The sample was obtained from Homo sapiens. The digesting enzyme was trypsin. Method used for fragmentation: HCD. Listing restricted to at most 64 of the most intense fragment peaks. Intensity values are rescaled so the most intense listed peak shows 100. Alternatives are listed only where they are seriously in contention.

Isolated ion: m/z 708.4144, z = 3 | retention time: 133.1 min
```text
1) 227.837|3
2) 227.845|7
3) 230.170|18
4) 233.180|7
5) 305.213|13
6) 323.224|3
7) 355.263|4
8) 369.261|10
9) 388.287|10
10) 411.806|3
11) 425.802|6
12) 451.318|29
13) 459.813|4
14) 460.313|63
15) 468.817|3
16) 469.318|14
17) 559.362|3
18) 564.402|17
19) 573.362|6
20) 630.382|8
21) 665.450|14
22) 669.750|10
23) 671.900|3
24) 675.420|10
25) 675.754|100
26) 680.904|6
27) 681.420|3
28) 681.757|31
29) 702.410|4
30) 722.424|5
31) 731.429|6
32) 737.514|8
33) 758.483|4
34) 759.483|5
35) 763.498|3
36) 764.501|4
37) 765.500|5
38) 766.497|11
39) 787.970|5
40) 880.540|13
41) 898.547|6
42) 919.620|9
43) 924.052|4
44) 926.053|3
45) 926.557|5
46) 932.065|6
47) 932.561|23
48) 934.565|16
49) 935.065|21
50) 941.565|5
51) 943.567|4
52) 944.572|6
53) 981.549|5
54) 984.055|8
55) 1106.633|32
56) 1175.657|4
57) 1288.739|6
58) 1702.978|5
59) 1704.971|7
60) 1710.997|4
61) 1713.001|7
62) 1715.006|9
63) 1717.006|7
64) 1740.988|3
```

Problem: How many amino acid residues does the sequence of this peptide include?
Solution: Residue count: 10.

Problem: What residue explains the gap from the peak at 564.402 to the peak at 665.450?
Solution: The residue matching the gap of 101.048 is threonine (T), residue mass 101.048.

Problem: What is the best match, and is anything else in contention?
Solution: (+304.21)-K(+304.21)LS(+79.97)PENTTLK(+304.21), confident, 99%

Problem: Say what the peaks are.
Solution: 451.318 (y1); 564.402 (y2); 665.450 (y3); 766.497 (y4); 880.540 (y5); 1106.633 (y7); 737.514 (b1); 369.261 (b1++); 425.802 (b2++); 1175.657 (y8-H3PO4); 1288.739 (y9-H3PO4); 919.620 (b3-H3PO4); 460.313 (b3-H3PO4++); 573.362 (b5-H3PO4++); 630.382 (b6-H3PO4++); 680.904 (b7-H3PO4++); 731.429 (b8-H3PO4++); 787.970 (b9-H3PO4++); 675.754 (precursor-H3PO4+++); 702.410 (precursor-H2O+++); 305.213 (cleaved tag)

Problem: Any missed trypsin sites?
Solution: Missed sites: 1, after K1.

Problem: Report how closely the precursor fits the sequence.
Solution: Against the calculated m/z of 708.4146, the error is -0.3 ppm.

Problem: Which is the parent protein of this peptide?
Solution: DNA excision repair protein ERCC-6-like 2 (ERCC6L2, Q5T890), residues 959 to 968.

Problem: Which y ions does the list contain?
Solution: y1, y2, y3, y4, y5 and y7.